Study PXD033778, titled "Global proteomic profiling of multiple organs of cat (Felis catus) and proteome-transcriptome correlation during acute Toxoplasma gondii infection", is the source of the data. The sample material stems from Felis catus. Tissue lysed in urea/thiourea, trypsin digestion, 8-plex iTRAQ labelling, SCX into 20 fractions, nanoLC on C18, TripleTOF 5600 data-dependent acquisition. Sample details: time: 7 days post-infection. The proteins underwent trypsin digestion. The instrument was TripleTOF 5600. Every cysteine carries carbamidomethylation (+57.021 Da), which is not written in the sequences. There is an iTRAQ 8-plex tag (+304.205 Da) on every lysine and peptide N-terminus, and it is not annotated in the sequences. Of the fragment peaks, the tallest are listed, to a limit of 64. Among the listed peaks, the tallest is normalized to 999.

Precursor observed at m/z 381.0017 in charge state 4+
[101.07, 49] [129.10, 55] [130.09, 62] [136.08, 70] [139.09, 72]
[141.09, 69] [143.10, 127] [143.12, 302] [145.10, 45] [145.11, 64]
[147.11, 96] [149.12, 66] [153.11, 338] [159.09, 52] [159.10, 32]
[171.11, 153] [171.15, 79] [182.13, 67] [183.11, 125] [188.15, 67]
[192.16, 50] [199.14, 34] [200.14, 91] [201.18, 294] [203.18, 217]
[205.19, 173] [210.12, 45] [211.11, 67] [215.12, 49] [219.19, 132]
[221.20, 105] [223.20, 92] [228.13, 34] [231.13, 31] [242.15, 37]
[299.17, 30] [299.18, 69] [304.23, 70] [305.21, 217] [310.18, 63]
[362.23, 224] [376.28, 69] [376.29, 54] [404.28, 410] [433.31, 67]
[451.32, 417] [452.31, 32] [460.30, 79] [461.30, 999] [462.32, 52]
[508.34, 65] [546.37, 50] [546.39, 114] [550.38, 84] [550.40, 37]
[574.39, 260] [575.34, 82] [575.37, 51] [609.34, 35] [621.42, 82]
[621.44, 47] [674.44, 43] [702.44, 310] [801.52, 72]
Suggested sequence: VGLQVVAVK [99%]
Calculated mass: 1519.9911 Da; Mass error: -8.8 ppm; Bonds covered: 8 of 8; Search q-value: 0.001; Neutral mass: 1519.978 Da; Order not shown by the fragments: none
Fragment ions: 461.30 b2; 451.32 y1; 404.28 b1; 702.44 b4; 574.39 b3; 305.21 whole tag; 546.39 a3; 550.38 y2; 621.42 y3; 801.52 b5; 433.31 a2; 376.29 a1